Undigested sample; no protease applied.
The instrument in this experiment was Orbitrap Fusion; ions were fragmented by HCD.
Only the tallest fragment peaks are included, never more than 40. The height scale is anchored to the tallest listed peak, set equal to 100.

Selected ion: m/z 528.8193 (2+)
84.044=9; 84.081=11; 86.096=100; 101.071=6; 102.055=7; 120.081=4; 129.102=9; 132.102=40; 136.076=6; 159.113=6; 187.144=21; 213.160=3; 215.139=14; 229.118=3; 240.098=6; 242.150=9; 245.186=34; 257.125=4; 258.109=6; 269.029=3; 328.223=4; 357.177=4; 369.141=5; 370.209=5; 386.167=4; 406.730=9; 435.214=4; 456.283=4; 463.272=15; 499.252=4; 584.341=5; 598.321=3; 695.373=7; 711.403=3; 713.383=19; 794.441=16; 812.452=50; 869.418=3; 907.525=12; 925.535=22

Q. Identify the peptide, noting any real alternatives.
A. TILQQEVLL - 0.99

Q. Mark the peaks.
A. 86.096 is immonium L/I, 812.452 is b7, 132.102 is y1, 245.186 is y2, 925.535 is b8, 187.144 is a2, 713.383 is b6, 794.441 is b7-18, 215.139 is b2, 907.525 is b8-18, 84.044 is immonium E-18, 242.150 is internal-LQ, 695.373 is b6-18, 102.055 is immonium E, 240.098 is internal-QE-18, 258.109 is internal-QE, 101.071 is immonium Q, 584.341 is b5, 370.209 is internal-LQQ, 328.223 is b3, 456.283 is b4, 386.167 is internal-QQE, 357.177 is internal-QEV, 499.252 is internal-LQQE, 257.125 is internal-QQ, 229.118 is internal-EV, 711.403 is y6-18, 213.160 is internal-VL

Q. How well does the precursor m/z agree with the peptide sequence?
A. Taking 528.8186 as the calculated m/z, the error equals +1.3 ppm.

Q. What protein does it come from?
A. Vezatin (VEZT, Q9HBM0), residues 97 to 105.

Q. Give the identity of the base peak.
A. What appears at m/z 86.096 is immonium L/I, namely the immonium ion of leucine or isoleucine.